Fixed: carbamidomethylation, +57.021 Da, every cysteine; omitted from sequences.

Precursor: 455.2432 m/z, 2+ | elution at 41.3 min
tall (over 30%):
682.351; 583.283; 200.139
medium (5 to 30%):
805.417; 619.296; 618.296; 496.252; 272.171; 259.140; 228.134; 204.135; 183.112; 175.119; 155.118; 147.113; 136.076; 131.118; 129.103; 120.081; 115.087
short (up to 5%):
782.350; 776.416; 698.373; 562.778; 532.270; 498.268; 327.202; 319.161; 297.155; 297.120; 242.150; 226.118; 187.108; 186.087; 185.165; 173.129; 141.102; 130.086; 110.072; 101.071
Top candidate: NIVSGYTR (prob. 0.95)
PTMs: none
Molecular formula: C39H64N12O13
Calculated monoisotopic mass: 908.4716 Da
Cleavages seen: 4 of 7
Protein match: Complement C3 (LOC714514, A0A5F7ZKP5)
Location: 1133-1140
Organism: Macaca mulatta
Residues whose order the peaks leave open: N1-I2, G5-T7
Peak annotations:
a2	200.139
y6	682.351
y5	583.283
b2	228.134
Y immonium	136.076
y1	175.119
y4	496.252
y2-NH3	259.140
b3	327.202
internal VS	187.108

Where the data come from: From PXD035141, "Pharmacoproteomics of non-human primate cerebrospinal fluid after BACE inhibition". Organism of origin: Macaca mulatta. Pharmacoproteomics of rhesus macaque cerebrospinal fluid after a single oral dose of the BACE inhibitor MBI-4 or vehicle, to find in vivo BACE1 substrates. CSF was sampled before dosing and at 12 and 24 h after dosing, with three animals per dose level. The sample: material: cerebrospinal fluid. Protease: trypsin. Data were collected with HCD fragmentation on Q Exactive.